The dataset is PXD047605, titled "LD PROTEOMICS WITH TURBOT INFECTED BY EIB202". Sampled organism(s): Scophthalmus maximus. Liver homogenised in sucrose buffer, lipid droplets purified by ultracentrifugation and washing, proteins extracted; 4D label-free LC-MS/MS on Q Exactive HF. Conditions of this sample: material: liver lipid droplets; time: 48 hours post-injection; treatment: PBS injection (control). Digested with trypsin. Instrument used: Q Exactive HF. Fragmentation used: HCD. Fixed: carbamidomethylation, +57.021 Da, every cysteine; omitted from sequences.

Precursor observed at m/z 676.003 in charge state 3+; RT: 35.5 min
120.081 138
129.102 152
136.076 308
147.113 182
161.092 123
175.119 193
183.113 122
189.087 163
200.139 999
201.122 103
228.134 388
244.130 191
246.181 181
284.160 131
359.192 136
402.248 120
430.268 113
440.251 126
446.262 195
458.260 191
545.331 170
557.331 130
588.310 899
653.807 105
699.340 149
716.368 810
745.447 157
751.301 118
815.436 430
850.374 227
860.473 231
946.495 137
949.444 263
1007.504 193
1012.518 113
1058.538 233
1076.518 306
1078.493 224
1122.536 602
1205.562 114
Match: TSLGVVYTEGGM(+15.99)VQGENIR
Confidence: almost certain, 99%
Chemical formula: C85H140N24O31S; Calculated monoisotopic mass: 2024.9837 Da; Cleavages seen: 13 of 18; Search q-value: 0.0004; Observed mass: 2024.987 Da; Order not fixed by the main ion series: T1-S2, L3-G4, G11-M12, G15-E16, N17-I18
Interpreted peaks: 136.076 is Imm-Y, 161.092 is a2, 175.119 is y1, 183.113 is SL-H2O internal, 189.087 is b2, 200.139 is VQ-CO internal, 201.122 is SL internal, 228.134 is VQ internal, 284.160 is b3-H2O, 359.192 is b4, 402.248 is y3, 430.268 is a5, 440.251 is b5-H2O, 458.260 is b5, 557.331 is b6, 588.310 is y5, 653.807 is y12^2, 699.340 is y6-NH3, 716.368 is y6, 815.436 is y7, 1007.504 is b10, 1012.518 is y10-CH4SO, 1076.518 is y10, 1205.562 is y11